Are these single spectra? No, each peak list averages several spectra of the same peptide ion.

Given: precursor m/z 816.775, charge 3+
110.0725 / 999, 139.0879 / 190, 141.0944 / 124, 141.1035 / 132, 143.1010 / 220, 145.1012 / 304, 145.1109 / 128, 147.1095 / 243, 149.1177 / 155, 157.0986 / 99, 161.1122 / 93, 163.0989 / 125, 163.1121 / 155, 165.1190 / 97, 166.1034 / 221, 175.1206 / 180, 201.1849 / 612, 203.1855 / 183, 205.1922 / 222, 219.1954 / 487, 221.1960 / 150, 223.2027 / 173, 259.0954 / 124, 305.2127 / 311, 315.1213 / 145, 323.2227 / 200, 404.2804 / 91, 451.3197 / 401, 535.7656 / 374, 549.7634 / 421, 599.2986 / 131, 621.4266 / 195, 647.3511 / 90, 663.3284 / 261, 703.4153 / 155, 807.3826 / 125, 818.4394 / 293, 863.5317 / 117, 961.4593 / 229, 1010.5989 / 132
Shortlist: {"[iTRAQ8plex]-PMNC[Carbamidomethyl]PGHVQIFNQGLK[iTRAQ8plex]": "almost certain"}
Modifications: an iTRAQ 8-plex tag on the N-terminus, carbamidomethylation on C4 and an iTRAQ 8-plex tag on K16 | Calculated monoisotopic mass: 2447.3027 Da | Matched intensity: 38% | Backbone bonds with an ion: 10 of 15 | Protein: Threonine--tRNA ligase (thrS, P0A8M3) | Protein positions: 331-346 | Organism: Escherichia coli | Stretches of unproven order: P1-N3, P5-G6, N12-Q13, G14-L15
Fragment matches:
110.0725 → immonium H
305.2127 → tag ion
451.3197 → y1
549.7634 → b7++
599.2986 → b8++
621.4266 → y3
647.3511 → b3
663.3284 → b9++
807.3826 → b4
863.5317 → y5
961.4593 → b6
1010.5989 → y6

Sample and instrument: The analysed material came from Escherichia coli. Fragmentation type: HCD.